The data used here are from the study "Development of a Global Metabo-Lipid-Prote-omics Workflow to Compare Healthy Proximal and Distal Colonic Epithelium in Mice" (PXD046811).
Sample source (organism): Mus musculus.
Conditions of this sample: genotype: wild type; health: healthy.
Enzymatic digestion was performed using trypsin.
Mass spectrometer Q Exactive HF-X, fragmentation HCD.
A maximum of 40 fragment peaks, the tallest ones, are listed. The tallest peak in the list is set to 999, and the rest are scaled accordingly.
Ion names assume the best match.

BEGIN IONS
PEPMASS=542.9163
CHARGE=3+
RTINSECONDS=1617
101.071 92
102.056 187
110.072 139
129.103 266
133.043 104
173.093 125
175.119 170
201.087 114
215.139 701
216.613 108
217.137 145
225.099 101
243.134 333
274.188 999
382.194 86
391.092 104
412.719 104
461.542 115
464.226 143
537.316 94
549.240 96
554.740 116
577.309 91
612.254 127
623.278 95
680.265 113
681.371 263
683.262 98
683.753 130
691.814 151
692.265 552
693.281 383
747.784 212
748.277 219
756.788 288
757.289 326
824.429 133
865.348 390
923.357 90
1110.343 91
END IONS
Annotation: 537.316: y(4), 681.371: y(6) +GS, 623.278: y(11)^2, 691.814: y(12)^2 +H, 461.542: y(12)^3, 382.194: b(3) +MLH, 129.103: y(1)-18, 217.137: a(2), 102.056: imm(E), 110.072: imm(H), 133.043: imm(C(cam))
Suggested sequence: MLHSC(cam)TSEGSAYRK
Est. probability: 90%
Could also be: none found
Mods: carbamidomethylation on C5
Formula: C66H107N21O23S2
Share of listed intensity explained: 20%
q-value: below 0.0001
Protein: Hepatocyte growth factor activator serine protease (Hgfac, Q9R098)
Protein's organism: Mus musculus
Precursor neutral mass: 1625.727 Da
Residues whose order the peaks leave open: M1-L2, S4-E8, G9-S10, A11-K14